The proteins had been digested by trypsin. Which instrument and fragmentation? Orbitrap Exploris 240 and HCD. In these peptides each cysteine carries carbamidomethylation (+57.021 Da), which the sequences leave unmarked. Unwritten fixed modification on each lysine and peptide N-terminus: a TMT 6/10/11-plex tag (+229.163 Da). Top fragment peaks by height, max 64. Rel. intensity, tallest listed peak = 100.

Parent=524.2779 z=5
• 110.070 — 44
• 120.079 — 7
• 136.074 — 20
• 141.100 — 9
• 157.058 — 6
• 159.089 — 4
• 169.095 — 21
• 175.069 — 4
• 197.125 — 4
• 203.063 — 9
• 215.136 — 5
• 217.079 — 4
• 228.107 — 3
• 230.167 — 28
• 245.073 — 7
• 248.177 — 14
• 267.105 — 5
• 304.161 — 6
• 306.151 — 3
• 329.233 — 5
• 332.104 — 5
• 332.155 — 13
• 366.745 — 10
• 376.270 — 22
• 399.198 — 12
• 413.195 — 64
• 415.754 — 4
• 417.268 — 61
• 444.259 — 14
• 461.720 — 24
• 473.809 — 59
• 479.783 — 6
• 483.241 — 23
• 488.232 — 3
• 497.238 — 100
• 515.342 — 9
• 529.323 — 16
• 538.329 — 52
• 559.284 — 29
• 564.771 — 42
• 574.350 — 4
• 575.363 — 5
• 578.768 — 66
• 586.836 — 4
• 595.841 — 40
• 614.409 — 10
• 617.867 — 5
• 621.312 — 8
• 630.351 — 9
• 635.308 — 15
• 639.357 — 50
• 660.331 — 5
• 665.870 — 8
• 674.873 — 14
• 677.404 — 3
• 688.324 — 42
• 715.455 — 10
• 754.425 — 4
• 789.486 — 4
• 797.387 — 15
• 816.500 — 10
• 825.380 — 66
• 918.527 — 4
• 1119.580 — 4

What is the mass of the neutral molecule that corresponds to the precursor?
The neutral mass is 2616.353 Da, from (m/z − 1.00728) × 5.

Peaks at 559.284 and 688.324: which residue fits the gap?
gap=129.040; residue=glutamate (E); residue mass=129.043

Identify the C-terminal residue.
Lysine, K.

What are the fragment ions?
376.270 y1 +K
366.745 y4^2+ +TVR
417.268 y5^2+ +T
473.809 y6^2+ +I
538.329 y7^2+ +E
595.841 y8^2+ +D
639.357 y9^2+ +S
674.873 y10^2+ +A
329.233 b1 +V
444.259 b2 +N[Deamidated]
559.284 b3 +D
688.324 b4 +E
825.380 b5 +H
413.195 b5^2+
461.720 b6^2+ +P
497.238 b7^2+ +A
578.768 b8^2+ +Y
635.308 b9^2+ +L
515.342 y2-NH3
614.409 y3-NH3
715.455 y4-NH3
816.500 y5-NH3
529.323 y7-H2O^2+
586.836 y8-H2O^2+
630.351 y9-H2O^2+
665.870 y10-H2O^2+
488.232 b7-H2O^2+
660.331 a4
797.387 a5
141.100 int. PA-CO
169.095 int. PA
175.069 int. SD-CO
197.125 int. IT-H2O
203.063 int. SD
215.136 int. IT
217.079 int. DE-CO
245.073 int. DE
267.105 int. EH
306.151 int. HPA
332.104 int. SDE
332.155 int. PAY
110.070 imm. H
136.074 imm. Y
230.167 cleaved tag

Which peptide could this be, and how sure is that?
VN[Deamidated]DEHPAYLASDEITTVRK, probability 0.99

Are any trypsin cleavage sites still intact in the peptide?
1 missed, following R18.

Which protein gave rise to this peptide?
Dynamin-like GTPase OPA1, mitochondrial (Opa1, P58281), residues 801 to 819 (not unique: other genes encoding it, 1).